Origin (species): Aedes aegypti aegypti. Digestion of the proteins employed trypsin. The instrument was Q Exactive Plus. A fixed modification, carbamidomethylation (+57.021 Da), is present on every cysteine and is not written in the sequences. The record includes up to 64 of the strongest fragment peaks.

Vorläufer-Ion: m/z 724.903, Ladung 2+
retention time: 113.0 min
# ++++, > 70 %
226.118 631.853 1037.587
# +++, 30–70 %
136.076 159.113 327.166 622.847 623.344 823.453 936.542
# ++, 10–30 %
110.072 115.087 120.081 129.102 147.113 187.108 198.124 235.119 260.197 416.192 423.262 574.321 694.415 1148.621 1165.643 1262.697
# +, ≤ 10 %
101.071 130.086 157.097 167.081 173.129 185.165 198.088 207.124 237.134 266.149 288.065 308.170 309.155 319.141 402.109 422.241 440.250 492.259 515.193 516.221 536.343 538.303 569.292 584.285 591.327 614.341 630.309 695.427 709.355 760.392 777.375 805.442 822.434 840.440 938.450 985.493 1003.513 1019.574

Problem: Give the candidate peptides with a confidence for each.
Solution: SVPQTLEGTLYLK, confident

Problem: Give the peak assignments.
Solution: imm(Q) (101.071), y1-H2O (129.102), y1-NH3 (130.086), imm(Y) (136.076), y1 (147.113), a2 (159.113), b2 (187.108), int(PQ-CO) (198.124), int(PQ) (226.118), y2 (260.197), b3-H2O (266.149), int(PQT-H2O) (309.155), int(PQT) (327.166), y3 (423.262), int(PQTL) (440.250), y4 (536.343), int(PQTLE) (569.292), y10-H2O(2+) (574.321), y11-H2O(2+) (622.847), y11-NH3(2+) (623.344), y11(2+) (631.853), y6 (694.415), y7-H2O (805.442), y7 (823.453), y8 (936.542), y9-H2O (1019.574), y9 (1037.587), y10-NH3 (1148.621), y10 (1165.643), y11 (1262.697)

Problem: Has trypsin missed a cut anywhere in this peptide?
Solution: Missed sites: 0.

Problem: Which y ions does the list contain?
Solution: y1, y2, y3, y4, y6, y7, y8, y9, y10 and y11.